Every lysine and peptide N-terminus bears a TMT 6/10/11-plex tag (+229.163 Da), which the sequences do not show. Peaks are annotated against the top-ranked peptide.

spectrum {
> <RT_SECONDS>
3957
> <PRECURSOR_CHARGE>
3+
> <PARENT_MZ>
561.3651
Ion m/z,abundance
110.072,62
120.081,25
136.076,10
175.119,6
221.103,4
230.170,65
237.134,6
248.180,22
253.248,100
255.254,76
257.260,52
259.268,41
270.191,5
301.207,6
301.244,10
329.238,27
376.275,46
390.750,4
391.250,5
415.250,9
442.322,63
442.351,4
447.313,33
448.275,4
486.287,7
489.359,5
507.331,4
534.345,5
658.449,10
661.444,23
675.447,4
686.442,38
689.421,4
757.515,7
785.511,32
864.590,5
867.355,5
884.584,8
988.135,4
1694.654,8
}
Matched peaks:
  110.072 imm. H
  120.081 imm. F
  230.170 intact tag
  237.134 int. VH
  301.244 a1
  329.238 b1
  376.275 y1
  390.750 y5-H2O++
  442.322 b2
  447.313 y2
  658.449 a4
  661.444 y4
  686.442 b4
  757.515 a5
  785.511 b5
  884.584 b6
Ranking:
1. VLPFVVHTIAK (0.99)
Elemental formula: C76[13C]8H138N16[15N]2O17
Mass error: +2.3 ppm
Intensity explained: 54%
Bonds covered: 8 of 10
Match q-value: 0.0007
Protein match: Cytochrome P450 (KIW84_076206, A0A9D4VYR9)
Protein's organism: Pisum sativum
Precursor neutral mass: 1681.073 Da
Order not fixed by the main ion series: P3-F4, T8-I9

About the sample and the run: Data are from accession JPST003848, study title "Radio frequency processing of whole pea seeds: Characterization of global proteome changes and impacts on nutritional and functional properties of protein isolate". Material from Lathyrus oleraceus subsp. oleraceus was analysed. The sample: material: seed protein isolate. Digestion was done with trypsin. Instrument = Q Exactive.